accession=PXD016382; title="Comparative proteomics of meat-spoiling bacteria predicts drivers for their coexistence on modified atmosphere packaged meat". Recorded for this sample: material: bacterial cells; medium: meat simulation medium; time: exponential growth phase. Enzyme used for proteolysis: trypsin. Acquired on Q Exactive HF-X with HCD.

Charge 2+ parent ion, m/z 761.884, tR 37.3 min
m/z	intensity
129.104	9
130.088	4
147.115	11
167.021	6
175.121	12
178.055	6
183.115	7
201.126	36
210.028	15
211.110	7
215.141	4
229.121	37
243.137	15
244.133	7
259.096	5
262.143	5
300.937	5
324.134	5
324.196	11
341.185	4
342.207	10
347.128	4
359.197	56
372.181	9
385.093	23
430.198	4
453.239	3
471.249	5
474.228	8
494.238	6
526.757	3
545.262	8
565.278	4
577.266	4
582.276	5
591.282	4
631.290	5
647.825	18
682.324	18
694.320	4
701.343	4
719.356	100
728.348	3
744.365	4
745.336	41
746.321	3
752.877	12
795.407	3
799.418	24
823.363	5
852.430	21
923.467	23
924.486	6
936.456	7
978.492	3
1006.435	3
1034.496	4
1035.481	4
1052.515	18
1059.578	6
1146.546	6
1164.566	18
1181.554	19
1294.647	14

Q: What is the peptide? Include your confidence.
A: EVLEEAGIHADPDK [high, 99%]

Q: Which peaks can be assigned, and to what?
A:
y1 147.115
y2 262.143
y3 359.197
y4 474.228
y5 545.262
y6 682.324
y7 795.407
y8 852.430
y9 923.467
y10 1052.515
y10^2 526.757
y11 1181.554
y11^2 591.282
y12 1294.647
y12^2 647.825
b2 229.121
b3 342.207
b4 471.249
b7 728.348
b9 978.492
b11 1164.566
y1-H2O 129.104
y1-NH3 130.088
y2-H2O 244.133
y3-H2O 341.185
y10-H2O 1034.496
y10-NH3 1035.481
b2-H2O 211.110
b3-H2O 324.196
b4-H2O 453.239
b5-H2O 582.276
b11-H2O 1146.546
a2 201.126
p-H2O^2 752.877
int LE-CO 215.141
int LE 243.137
int EE 259.096
int HAD 324.134
int LEE 372.181

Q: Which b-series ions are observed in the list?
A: b2, b3, b4, b7, b9 and b11.

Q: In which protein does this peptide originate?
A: DUF1810 family protein (KII88_08590, A0AB35G1K8, Leuconostoc gelidum), residues 68 to 81; number of other genes with the same peptide: 2.

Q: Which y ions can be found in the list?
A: y1, y2, y3, y4, y5, y6, y7, y8, y9, y10, y11 and y12.

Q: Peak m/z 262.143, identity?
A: m/z 262.143 is identified as y2, representing the last 2 residues (DK), charge 1+.